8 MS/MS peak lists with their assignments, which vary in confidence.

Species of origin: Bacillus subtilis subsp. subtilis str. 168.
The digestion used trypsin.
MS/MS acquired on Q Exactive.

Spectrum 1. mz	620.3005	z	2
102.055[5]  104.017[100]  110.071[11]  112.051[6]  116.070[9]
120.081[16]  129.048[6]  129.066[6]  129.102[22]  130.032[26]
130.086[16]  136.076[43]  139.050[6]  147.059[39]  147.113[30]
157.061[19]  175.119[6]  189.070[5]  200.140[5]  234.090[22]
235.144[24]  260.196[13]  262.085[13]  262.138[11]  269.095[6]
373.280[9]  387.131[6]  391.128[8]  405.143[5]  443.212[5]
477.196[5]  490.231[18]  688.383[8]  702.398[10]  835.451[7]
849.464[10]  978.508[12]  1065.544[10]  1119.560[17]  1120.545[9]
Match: C[+71.0371]SE[+14.0157]FGEELIK (tentative, 40%) / something else (tentative, 60%)
Peak identities:
102.055[5][immonium E]  104.017[100][?]  110.071[11][?]  112.051[6][?]  116.070[9][?]
120.081[16][immonium F]  129.048[6][?]  129.066[6][?]  129.102[22][y1-H2O]  130.032[26][?]
130.086[16][y1-NH3]  136.076[43][?]  139.050[6][?]  147.059[39][a1]  147.113[30][y1]
157.061[19][?]  175.119[6][?]  189.070[5][?]  200.140[5][?]  234.090[22][a2]
235.144[24][?]  260.196[13][y2]  262.085[13][b2]  262.138[11][?]  269.095[6][?]
373.280[9][y3]  387.131[6][b3-H2O]  391.128[8][?]  405.143[5][b3]  443.212[5][?]
477.196[5][E[+14.0157]FGE internal]  490.231[18][?]  688.383[8][y6]  702.398[10][?]  835.451[7][y7]
849.464[10][?]  978.508[12][y8]  1065.544[10][y9]  1119.560[17][?]  1120.545[9][?]

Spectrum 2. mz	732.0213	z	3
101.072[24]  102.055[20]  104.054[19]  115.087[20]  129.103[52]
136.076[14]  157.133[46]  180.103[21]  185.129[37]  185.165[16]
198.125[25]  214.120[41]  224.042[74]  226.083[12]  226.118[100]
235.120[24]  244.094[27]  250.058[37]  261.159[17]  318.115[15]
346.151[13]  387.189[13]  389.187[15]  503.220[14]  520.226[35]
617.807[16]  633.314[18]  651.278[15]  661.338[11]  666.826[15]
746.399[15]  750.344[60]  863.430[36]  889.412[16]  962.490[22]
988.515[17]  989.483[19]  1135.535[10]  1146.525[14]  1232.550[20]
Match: unknown

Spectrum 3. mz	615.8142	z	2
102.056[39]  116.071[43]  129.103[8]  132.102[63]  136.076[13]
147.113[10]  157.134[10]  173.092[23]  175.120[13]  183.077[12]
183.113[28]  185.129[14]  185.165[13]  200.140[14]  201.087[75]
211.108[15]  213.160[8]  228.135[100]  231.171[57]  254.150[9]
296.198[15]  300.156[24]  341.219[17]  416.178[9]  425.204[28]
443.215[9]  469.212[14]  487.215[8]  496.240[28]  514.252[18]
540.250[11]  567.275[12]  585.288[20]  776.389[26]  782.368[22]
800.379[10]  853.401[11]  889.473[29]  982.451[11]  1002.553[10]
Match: EAVE[Methyl]AAGGTAEVI (fairly confident, 90%)
Mods: methylation on E4; Molecular formula: C52H87N13O21; Monoisotopic mass: 1229.6139 Da; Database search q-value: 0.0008; From protein: Large ribosomal subunit protein uL15 (rplO, P19946); Residues whose order the peaks leave open: E1-A2, G7-T9, A10-E11
Peak identities:
102.056[39][a1]  116.071[43][?]  129.103[8][?]  132.102[63][y1]  136.076[13][?]
147.113[10][?]  157.134[10][?]  173.092[23][a2]  175.120[13][?]  183.077[12][b2-H2O]
183.113[28][?]  185.129[14][?]  185.165[13][?]  200.140[14][?]  201.087[75][b2]
211.108[15][?]  213.160[8][y2-H2O]  228.135[100][?]  231.171[57][y2]  254.150[9][?]
296.198[15][?]  300.156[24][b3]  341.219[17][?]  416.178[9][?]  425.204[28][b4-H2O]
443.215[9][b4]  469.212[14][?]  487.215[8][?]  496.240[28][b5-H2O]  514.252[18][b5]
540.250[11][?]  567.275[12][b6-H2O]  585.288[20][b6]  776.389[26][?]  782.368[22][b9-H2O]
800.379[10][b9]  853.401[11][b10-H2O]  889.473[29][?]  982.451[11][b11-H2O]  1002.553[10][?]

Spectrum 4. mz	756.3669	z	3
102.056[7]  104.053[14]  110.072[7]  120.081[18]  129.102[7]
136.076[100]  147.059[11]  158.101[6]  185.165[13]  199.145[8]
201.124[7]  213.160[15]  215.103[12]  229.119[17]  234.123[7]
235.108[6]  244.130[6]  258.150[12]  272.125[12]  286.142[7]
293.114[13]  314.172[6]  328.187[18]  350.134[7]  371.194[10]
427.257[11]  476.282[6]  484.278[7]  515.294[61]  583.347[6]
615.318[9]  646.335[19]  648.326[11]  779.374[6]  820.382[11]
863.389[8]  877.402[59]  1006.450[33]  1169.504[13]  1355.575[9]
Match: MVDGVVLVVDAYEGC[+71.0371]MPQTR[+14.0157] (doubtful, 35%) / something else (leaning, 65%)
Peak identities:
102.056[7][immonium E]  104.053[14][immonium M]  110.072[7][?]  120.081[18][?]  129.102[7][?]
136.076[100][immonium Y]  147.059[11][?]  158.101[6][?]  185.165[13][VL-CO internal]  199.145[8][VV internal]
201.124[7][?]  213.160[15][VL internal]  215.103[12][VD internal]  229.119[17][?]  234.123[7][?]
235.108[6][AY internal]  244.130[6][?]  258.150[12][y4++]  272.125[12][VDG internal]  286.142[7][VDA internal]
293.114[13][YE internal]  314.172[6][VVD internal]  328.187[18][?]  350.134[7][DAY internal]  371.194[10][VDGV internal]
427.257[11][LVVD internal]  476.282[6][?]  484.278[7][?]  515.294[61][y4]  583.347[6][?]
615.318[9][?]  646.335[19][y5]  648.326[11][?]  779.374[6][?]  820.382[11][y6]
863.389[8][?]  877.402[59][y7]  1006.450[33][y8]  1169.504[13][y9]  1355.575[9][y11]

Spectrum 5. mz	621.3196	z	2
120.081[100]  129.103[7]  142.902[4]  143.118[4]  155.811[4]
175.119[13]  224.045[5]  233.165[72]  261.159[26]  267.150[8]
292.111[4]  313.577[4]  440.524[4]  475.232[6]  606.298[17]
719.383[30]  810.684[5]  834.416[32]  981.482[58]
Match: LFFDINW[Dioxidation]VR (fairly confident, 85%) / something else (doubtful, 15%)
Mods: dioxidation on W7; Molecular formula: C60H84N14O15; Monoisotopic mass: 1240.6241 Da; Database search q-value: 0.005; From protein: Aerobic glycerol-3-phosphate dehydrogenase (glpD, P18158); Residues whose order the peaks leave open: L1-F2, N6-V8
Peak identities:
120.081[100][immonium F]  129.103[7][?]  142.902[4][?]  143.118[4][?]  155.811[4][?]
175.119[13][y1]  224.045[5][?]  233.165[72][a2]  261.159[26][b2]  267.150[8][?]
292.111[4][?]  313.577[4][?]  440.524[4][?]  475.232[6][y3-NH3]  606.298[17][y4]
719.383[30][y5]  810.684[5][?]  834.416[32][y6]  981.482[58][y7]

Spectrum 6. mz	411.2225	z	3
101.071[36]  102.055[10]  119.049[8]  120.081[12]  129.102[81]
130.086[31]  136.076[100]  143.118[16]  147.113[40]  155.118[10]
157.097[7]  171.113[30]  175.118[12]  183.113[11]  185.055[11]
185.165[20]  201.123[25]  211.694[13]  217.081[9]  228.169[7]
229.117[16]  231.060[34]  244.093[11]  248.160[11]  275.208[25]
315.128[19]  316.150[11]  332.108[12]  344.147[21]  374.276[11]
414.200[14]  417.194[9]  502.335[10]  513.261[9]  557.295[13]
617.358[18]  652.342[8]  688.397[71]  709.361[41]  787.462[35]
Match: TN[Deamidated]DLVADQVKK (confident, 98%)
Mods: deamidation on N2; Molecular formula: C52H90N14O20; Monoisotopic mass: 1230.6456 Da; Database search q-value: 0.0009; From protein: Triosephosphate isomerase (tpiA, P27876); Residues whose order the peaks leave open: T1-N2
Peak identities:
101.071[36][immonium Q]  102.055[10][?]  119.049[8][?]  120.081[12][?]  129.102[81][y1-H2O]
130.086[31][y1-NH3]  136.076[100][?]  143.118[16][?]  147.113[40][y1]  155.118[10][?]
157.097[7][?]  171.113[30][?]  175.118[12][?]  183.113[11][?]  185.055[11][?]
185.165[20][?]  201.123[25][?]  211.694[13][?]  217.081[9][b2]  228.169[7][?]
229.117[16][?]  231.060[34][?]  244.093[11][?]  248.160[11][?]  275.208[25][y2]
315.128[19][ADQ internal]  316.150[11][?]  332.108[12][b3]  344.147[21][N[Deamidated]DL internal]  374.276[11][y3]
414.200[14][VADQ internal]  417.194[9][?]  502.335[10][y4]  513.261[9][?]  557.295[13][y10-NH3++]
617.358[18][y5]  652.342[8][?]  688.397[71][y6]  709.361[41][?]  787.462[35][y7]

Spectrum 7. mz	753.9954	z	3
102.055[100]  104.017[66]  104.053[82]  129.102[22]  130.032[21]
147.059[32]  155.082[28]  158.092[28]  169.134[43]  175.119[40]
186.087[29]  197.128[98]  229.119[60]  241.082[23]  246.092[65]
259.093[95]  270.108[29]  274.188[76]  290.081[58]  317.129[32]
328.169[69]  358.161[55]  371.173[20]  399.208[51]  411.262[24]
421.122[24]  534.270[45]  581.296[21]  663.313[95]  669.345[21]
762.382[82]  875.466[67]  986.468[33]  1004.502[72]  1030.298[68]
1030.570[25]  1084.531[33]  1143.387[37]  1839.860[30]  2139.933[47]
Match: C[Propionamide]DMVDDEELLELVEMEVR with a sodium ion in place of a proton (+21.982 Da); the site is not settled (tentative, 40%) / something else (tentative, 60%)
Peak identities:
102.055[100][immonium E]  104.017[66][?]  104.053[82][immonium M]  129.102[22][?]  130.032[21][?]
147.059[32][a1]  155.082[28][?]  158.092[28][y1-NH3]  169.134[43][?]  175.119[40][y1]
186.087[29][?]  197.128[98][?]  229.119[60][VE internal]  241.082[23][EE-H2O internal]  246.092[65][?]
259.093[95][EE internal]  270.108[29][?]  274.188[76][y2]  290.081[58][b2]  317.129[32][?]
328.169[69][?]  358.161[55][?]  371.173[20][?]  399.208[51][?]  411.262[24][?]
421.122[24][b3]  534.270[45][y4]  581.296[21][?]  663.313[95][y5]  669.345[21][?]
762.382[82][y6]  875.466[67][y7]  986.468[33][?]  1004.502[72][y8]  1030.298[68][?]
1030.570[25][?]  1084.531[33][?]  1143.387[37][b9]  1839.860[30][y15]  2139.933[47][?]

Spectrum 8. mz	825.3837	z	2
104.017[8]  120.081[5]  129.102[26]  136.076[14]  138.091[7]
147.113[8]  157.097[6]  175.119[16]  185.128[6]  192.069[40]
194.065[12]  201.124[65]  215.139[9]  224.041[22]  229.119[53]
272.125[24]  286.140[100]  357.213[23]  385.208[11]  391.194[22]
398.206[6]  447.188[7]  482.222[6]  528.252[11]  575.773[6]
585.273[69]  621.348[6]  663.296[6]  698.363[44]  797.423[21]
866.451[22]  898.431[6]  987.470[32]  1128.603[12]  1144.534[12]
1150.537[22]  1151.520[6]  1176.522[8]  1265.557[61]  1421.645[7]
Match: no peptide assigned